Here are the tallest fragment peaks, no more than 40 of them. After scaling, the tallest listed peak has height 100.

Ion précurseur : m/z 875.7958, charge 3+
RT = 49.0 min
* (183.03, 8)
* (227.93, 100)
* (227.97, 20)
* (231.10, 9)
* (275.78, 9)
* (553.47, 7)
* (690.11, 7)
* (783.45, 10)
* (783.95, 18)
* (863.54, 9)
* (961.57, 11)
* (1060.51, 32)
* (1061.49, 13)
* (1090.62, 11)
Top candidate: TEISFRPNDPKSYEAYVLNIIR (prob. 60%)
Observed mass: 2624.366 Da
Explained peaks: 231.10 b(2) | 783.45 y(13)++ | 783.95 y(13)++ 13C | 961.57 y(8) | 1060.51 b(9) | 1090.62 y(9)

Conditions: The study covers Mus musculus and Heterocephalus glaber. Sample details: extract: in-gel tryptic digest. Protease: trypsin. The spectra come from Orbitrap Exploris 480, and fragmentation was by HCD.